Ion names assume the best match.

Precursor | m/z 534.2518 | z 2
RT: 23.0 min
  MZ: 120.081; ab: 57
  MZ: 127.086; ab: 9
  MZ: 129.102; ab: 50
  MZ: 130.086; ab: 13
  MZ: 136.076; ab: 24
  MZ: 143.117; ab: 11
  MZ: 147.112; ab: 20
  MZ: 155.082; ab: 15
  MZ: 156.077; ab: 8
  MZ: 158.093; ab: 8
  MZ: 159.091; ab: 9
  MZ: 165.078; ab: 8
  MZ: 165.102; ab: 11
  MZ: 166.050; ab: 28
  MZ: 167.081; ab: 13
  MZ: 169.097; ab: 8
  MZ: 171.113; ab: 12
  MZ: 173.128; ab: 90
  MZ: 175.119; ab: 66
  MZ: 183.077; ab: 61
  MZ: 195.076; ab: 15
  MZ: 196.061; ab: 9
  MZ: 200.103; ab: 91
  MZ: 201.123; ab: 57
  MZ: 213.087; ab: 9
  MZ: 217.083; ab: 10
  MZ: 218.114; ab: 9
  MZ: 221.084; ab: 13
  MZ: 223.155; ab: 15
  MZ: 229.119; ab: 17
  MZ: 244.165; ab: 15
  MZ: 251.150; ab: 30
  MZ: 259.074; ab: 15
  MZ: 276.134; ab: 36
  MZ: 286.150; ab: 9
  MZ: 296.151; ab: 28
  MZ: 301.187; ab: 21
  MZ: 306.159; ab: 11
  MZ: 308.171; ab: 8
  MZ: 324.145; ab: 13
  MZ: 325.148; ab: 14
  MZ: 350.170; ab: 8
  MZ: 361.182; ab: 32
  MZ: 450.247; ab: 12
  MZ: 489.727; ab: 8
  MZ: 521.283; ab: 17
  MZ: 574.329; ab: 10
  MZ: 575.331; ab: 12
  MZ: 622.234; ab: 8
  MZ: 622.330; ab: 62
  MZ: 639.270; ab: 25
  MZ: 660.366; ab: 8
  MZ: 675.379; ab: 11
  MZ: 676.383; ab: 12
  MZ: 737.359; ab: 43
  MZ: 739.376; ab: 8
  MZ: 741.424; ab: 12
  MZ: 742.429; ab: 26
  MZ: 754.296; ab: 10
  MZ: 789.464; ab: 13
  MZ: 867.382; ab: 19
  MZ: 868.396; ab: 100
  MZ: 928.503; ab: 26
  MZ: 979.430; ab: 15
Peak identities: 120.08 is Imm-F, 158.09 is y(1)-NH3, 175.12 is y(1), 183.08 is b(2)-NH3, 200.10 is b(2), 286.15 is y(2)-NH3, 450.25 is y(3), 489.73 is y(8)-H2O^2, 521.28 is y(4), 622.33 is y(5), 737.36 is y(6), 868.40 is y(7), 979.43 is y(8)-NH3
What it could be:
#1 AQMDTAFQR: 99%
Modified residues: none; Chemical formula: C44H70N14O15S; Source protein: Kynurenine/alpha-aminoadipate aminotransferase, mitochondrial (Aadat, Q9WVM8); Location: 408-416; Organism: Mus musculus; Precursor neutral mass: 1066.489 Da

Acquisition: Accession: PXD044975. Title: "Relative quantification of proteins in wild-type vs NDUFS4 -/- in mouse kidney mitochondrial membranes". Origin (species): Mus musculus. The sample: material: kidney mitochondrial membranes; genotype: wild type; health: healthy; time: age 4-5 weeks. Proteolysis was carried out with trypsin. Instrument used: Q Exactive HF. Fragmentation used: HCD.